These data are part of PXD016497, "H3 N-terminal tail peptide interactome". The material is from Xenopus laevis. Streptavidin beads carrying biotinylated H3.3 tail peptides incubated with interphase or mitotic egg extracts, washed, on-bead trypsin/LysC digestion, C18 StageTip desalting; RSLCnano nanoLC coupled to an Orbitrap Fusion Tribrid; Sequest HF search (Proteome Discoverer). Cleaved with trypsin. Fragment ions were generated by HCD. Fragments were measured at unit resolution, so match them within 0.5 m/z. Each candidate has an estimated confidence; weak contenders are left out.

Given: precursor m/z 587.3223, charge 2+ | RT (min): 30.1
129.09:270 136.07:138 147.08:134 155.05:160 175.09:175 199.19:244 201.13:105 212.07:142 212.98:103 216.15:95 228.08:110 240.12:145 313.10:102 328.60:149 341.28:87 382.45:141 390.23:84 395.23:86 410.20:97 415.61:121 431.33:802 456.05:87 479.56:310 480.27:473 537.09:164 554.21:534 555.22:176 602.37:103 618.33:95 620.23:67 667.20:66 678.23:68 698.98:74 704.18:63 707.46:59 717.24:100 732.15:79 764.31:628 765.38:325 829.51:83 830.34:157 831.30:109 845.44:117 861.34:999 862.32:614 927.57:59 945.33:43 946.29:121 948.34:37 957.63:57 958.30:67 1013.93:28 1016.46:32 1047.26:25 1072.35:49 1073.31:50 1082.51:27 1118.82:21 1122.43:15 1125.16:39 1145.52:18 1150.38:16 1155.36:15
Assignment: TGGPPPLPGQPR
Est. probability: 99%
Runners-up: none
Modified residues: none
Elemental formula: C52H84N16O15
Error: -0.1 ppm
Explained intensity: 58%
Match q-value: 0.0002
Protein: YLP motif-containing protein 1 (ylpm1.L, A0A1L8F978)
Protein's organism: Xenopus laevis
Order taken from the database: G9-P11
Annotated peaks:
mz,ion
175.09,y1 +R
554.21,y5
667.20,y6 +L
764.31,y7 +P
861.34,y8 +P
431.33,y8^2
958.30,y9 +P
480.27,y9^2
1072.35,y11 +GG
216.15,b3 +TGG
313.10,b4 +P
410.20,b5 +P
620.23,b7 +PL
717.24,b8 +P
602.37,b7-H2O
537.09,y5-NH3 or y11^2
555.22,y5 isotope
765.38,y7 isotope
862.32,y8 isotope